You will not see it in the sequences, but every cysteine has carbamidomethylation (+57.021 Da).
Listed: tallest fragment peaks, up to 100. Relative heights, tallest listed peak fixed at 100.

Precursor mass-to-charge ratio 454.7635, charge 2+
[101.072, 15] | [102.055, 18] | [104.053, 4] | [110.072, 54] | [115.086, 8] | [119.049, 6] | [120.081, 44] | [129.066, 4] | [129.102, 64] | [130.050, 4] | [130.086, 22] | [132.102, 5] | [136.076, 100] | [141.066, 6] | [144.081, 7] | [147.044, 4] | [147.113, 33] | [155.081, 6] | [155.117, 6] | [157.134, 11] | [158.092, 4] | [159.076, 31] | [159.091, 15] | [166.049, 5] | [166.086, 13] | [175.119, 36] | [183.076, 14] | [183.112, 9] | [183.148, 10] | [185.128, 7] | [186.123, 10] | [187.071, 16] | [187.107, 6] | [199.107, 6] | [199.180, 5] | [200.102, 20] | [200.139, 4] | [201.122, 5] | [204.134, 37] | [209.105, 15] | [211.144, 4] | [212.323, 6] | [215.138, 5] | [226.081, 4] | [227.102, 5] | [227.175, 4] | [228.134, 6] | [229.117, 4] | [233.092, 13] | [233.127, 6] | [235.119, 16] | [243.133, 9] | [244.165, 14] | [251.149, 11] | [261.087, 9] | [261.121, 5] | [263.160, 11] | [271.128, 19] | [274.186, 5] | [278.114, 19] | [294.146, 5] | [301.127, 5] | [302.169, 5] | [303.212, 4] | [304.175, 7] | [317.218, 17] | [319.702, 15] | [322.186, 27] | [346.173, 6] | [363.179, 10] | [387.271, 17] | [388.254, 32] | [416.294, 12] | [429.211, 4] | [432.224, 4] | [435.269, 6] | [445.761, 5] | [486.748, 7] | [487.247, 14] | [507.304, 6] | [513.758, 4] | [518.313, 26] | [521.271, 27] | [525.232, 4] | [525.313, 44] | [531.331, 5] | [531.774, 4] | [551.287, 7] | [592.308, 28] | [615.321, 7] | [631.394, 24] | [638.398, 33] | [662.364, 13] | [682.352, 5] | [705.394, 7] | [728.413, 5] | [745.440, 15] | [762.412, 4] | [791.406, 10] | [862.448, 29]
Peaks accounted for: 102.06: immonium E | 110.07: immonium H | 129.10: y1-18 | 130.05: a1 | 130.09: y1-17 | 147.11: y1 | 186.12: y2-18 | 187.11: y2-17 | 204.13: y2 | 243.13: a2 | 263.16: y5(2+) | 271.13: b2 | 317.22: y3 | 319.70: y6(2+) | 322.19: internal LHA | 388.25: y4 | 435.27: internal ILHA | 445.76: prec-18(2+) | 521.27: b4 | 525.31: y5 | 592.31: b5 | 638.40: y6 | 705.39: b6 | 762.41: b7
Plausible peptides:
1) [Formyl]-EILHAIGK (confidence 80%)
Neutral mass: 907.512 Da

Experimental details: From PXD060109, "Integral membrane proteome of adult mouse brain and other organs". The sample analysed here came from Mus musculus. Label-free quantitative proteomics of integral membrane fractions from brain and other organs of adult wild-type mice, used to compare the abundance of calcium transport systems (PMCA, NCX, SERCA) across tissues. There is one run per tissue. Sample conditions: genotype: wild type; material: intestine; extract: integral membrane fraction (carbonate-extracted); time: adult. The protease used was trypsin.